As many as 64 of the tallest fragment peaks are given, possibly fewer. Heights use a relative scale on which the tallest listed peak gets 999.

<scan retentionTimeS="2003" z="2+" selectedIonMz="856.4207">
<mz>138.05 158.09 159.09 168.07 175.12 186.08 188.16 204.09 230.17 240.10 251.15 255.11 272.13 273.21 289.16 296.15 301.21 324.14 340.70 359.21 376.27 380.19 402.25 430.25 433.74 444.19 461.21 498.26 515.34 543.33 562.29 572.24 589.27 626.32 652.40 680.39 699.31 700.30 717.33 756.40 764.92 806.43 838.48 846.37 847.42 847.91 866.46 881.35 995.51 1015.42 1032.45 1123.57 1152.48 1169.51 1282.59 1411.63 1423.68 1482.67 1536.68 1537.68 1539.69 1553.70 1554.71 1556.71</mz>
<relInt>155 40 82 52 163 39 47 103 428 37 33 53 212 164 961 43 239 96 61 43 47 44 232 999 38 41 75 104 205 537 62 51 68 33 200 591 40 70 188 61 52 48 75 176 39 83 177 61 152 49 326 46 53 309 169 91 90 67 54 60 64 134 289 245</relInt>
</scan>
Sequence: (+229.16)-AEIHWEQQGDNR
How sure: confident, 99%
Next best: none
Mods: a TMT 6/10/11-plex tag on the N-terminus | Chemical formula: C70[13C]4H111N22[15N]O24 | Precursor mass error: -0.5 ppm | Precursor neutral mass: 1710.827 Da
Marked peaks: b2 = 430.25; y2 = 289.16; b4 = 680.39; b3 = 543.33; tag ion = 230.17; y8 = 1032.45; y9 = 1169.51; b1 = 301.21; a2 = 402.25; y2-NH3 = 272.13; a3 = 515.34; a4 = 652.40; y6 = 717.33; b5 = 866.46; y7 = 846.37; y10 = 1282.59; a1 = 273.21; y1 = 175.12; b6 = 995.51; b6++ = 498.26; HW internal = 324.14; y11 = 1411.63; b10 = 1423.68; precursor-NH3++ = 847.91; imm. W = 159.09; a5 = 838.48; y4 = 461.21; y6-NH3 = 700.30; y5 = 589.27; b7++ = 562.29; y9-NH3 = 1152.48; y5-NH3 = 572.24; y8-NH3 = 1015.42; b7 = 1123.57; EIH internal = 380.19; HW-CO internal = 296.15; y4-NH3 = 444.19; y6-H2O = 699.31; y1-NH3 = 158.09; precursor-H2O++ = 847.42; IH internal = 251.15; b8++ = 626.32

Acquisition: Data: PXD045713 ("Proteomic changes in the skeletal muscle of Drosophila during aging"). Sample species: Drosophila melanogaster. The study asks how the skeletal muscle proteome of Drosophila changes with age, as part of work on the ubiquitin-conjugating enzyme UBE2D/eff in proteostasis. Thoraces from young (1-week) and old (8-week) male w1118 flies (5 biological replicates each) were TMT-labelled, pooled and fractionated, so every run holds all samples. Protease: trypsin. Spectra were acquired by HCD fragmentation; the instrument was Orbitrap Fusion.